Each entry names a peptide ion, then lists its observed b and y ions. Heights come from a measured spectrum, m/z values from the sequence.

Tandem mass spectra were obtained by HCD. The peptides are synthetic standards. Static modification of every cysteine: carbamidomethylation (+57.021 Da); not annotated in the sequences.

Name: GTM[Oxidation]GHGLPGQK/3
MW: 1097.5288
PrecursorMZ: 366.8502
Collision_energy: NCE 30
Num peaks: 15
147.113 37 y(1)
159.076 17 b(2)
215.126 34 y(4)++
250.600 2 b(5)++
275.171 6 y(2)
332.193 31 y(3)
368.709 22 y(7)++
397.219 12 y(8)++
429.246 100 y(4)
470.737 19 y(9)++
500.192 2 b(5)
542.330 2 y(5)
599.351 27 y(6)
736.410 2 y(7)
793.432 2 y(8)

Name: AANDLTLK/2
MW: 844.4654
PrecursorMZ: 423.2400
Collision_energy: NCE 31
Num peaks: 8
143.081 42 b(2)
147.113 35 y(1)
260.197 17 y(2)
361.245 20 y(3)
474.329 21 y(4)
589.356 22 y(5)
703.398 100 y(6)
774.436 32 y(7)

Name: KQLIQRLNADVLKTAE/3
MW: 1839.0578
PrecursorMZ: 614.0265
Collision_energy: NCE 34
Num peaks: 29
148.060 100 y(1)
219.098 73 y(2)
257.161 33 b(2)
320.145 30 y(3)
370.245 22 b(3)
384.248 9 b(6)++
440.790 3 b(7)++
448.240 54 y(4)
483.329 8 b(4)
497.811 10 b(8)++
533.330 7 b(9)++
561.324 19 y(5)
590.844 90 b(10)++
611.388 1 b(5)
615.346 7 y(11)++
640.378 61 b(11)++
660.393 8 y(6)
679.375 14 y(12)++
696.920 43 b(12)++
735.917 20 y(13)++
760.967 13 b(13)++
767.489 2 b(6)
775.420 4 y(7)
792.459 42 y(14)++
846.457 2 y(8)
856.489 24 y(15)++
994.616 2 b(8)
1180.680 6 b(10)
1279.748 1 b(11)

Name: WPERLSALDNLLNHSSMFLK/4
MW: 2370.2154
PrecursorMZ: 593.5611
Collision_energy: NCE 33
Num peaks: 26
147.113 53 y(1)
260.197 27 y(2)
407.265 14 y(3)
425.218 20 y(7)++
482.239 16 y(8)++
534.777 3 b(9)++
538.781 12 y(9)++
569.283 3 b(4)
591.799 8 b(10)++
595.324 12 y(10)++
625.338 12 y(5)
648.341 2 b(11)++
652.345 21 y(11)++
682.367 2 b(5)
696.702 9 y(18)+++
709.858 23 y(12)++
712.370 37 y(6)
729.053 100 y(19)+++
742.377 10 b(19)+++
766.401 8 y(13)++
801.919 3 y(14)++
840.436 2 b(7)
849.429 29 y(7)
917.466 7 b(16)++
963.472 75 y(8)
1076.556 17 y(9)

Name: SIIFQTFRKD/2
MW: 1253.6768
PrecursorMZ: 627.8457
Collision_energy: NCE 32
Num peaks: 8
201.123 62 b(2)
314.207 23 b(3)
471.246 24 y(7)++
527.788 44 y(8)++
666.357 47 y(5)
794.416 58 y(6)
941.484 100 y(7)
1054.568 48 y(8)

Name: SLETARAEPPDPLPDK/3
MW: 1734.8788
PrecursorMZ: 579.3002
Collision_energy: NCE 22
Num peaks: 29
147.113 1 y(1)
201.123 27 b(2)
285.168 2 y(5)++
329.680 1 b(6)++
330.166 6 b(3)
359.193 4 y(3)
365.198 1 b(7)++
391.208 1 y(7)++
429.719 10 b(8)++
431.214 1 b(4)
439.735 44 y(8)++
478.246 6 b(9)++
526.772 1 b(10)++
569.329 16 y(5)
584.286 1 b(11)++
617.825 2 y(11)++
632.812 1 b(12)++
653.344 5 y(12)++
684.356 1 y(6)
689.354 1 b(13)++
703.867 26 y(13)++
729.389 1 b(7)
768.389 100 y(14)++
781.409 10 y(7)
824.931 1 y(15)++
858.432 25 b(8)
878.462 14 y(8)
955.484 1 b(9)
1167.564 1 b(11)

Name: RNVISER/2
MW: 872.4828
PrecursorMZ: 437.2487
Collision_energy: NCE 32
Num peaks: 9
175.119 100 y(1)
370.220 15 b(3)
391.194 9 y(3)
483.304 22 b(4)
504.278 20 y(4)
570.336 17 b(5)
603.346 15 y(5)
699.378 41 b(6)
717.389 53 y(6)

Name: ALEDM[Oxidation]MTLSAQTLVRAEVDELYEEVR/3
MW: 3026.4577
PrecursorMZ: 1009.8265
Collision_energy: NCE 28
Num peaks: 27
175.119 8 y(1)
185.128 29 b(2)
274.187 7 y(2)
314.171 7 b(3)
403.230 2 y(3)
429.198 7 b(4)
532.273 3 y(4)
576.233 8 b(5)
695.336 3 y(5)
707.274 5 b(6)
754.373 14 y(12)++
803.907 5 y(13)++
860.449 7 y(14)++
910.973 9 y(15)++
937.463 9 y(7)
975.002 21 y(16)++
988.495 18 b(18)++
1010.521 100 y(17)++
1052.490 7 y(8)
1054.037 83 y(18)++
1110.579 39 y(19)++
1161.103 55 y(20)++
1226.623 35 y(21)++
1300.141 10 y(22)++
1313.125 22 b(23)++
1357.654 20 y(23)++
1422.176 14 y(24)++

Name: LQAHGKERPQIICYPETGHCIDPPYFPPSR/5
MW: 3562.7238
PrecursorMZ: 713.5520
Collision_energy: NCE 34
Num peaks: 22
175.119 20 y(1)
228.632 27 y(4)++
242.150 12 b(2)
313.187 4 b(3)
359.204 29 y(3)
450.246 5 b(4)
456.257 100 y(4)
480.751 6 y(8)++
573.312 4 b(10)++
603.325 33 y(5)
629.854 3 b(11)++
686.396 9 b(12)++
739.372 10 b(19)+++
766.388 23 y(6)
766.412 23 b(13)++
792.716 15 b(20)+++
830.411 6 b(21)+++
847.943 14 b(14)++
863.441 16 y(7)
868.753 61 b(22)+++
1108.555 7 b(19)++
1302.626 10 b(22)++

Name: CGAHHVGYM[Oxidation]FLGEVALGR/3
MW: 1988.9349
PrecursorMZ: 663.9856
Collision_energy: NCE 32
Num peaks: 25
175.119 10 y(1)
232.140 3 y(2)
289.096 2 b(3)
345.224 6 y(3)
360.156 6 b(7)++
416.262 13 y(4)
426.155 2 b(4)
441.687 29 b(8)++
515.205 88 b(9)++
515.330 19 y(5)
563.214 4 b(5)
588.739 26 b(10)++
644.373 12 y(6)
645.281 3 b(11)++
662.283 4 b(6)
673.792 2 b(12)++
701.394 100 y(7)
719.304 7 b(7)
782.901 5 y(14)++
814.478 30 y(8)
882.368 16 b(8)
961.547 23 y(9)
1029.403 9 b(9)
1108.582 4 y(10)
1176.471 3 b(10)

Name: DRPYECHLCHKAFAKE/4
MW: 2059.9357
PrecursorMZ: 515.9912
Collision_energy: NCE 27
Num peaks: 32
148.060 40 y(1)
272.135 5 b(2)
276.155 8 y(2)
331.151 2 b(5)++
347.200 25 y(6)++
414.213 7 y(10)+++
415.730 3 y(7)++
456.857 3 b(10)+++
467.557 23 y(11)+++
479.695 11 b(7)++
494.261 16 y(4)
495.745 8 y(8)++
499.556 100 b(11)+++
523.235 26 b(12)+++
532.251 4 b(4)
536.237 4 b(8)++
552.287 16 y(9)++
565.298 35 y(5)
572.257 5 b(13)+++
595.936 15 b(14)+++
597.276 10 y(14)+++
616.253 4 b(9)++
620.816 14 y(10)++
638.635 52 b(15)+++
661.294 25 b(5)
684.782 8 b(10)++
693.393 3 y(6)
700.832 7 y(11)++
748.830 3 b(11)++
821.325 6 b(6)
893.401 6 b(14)++
958.384 2 b(7)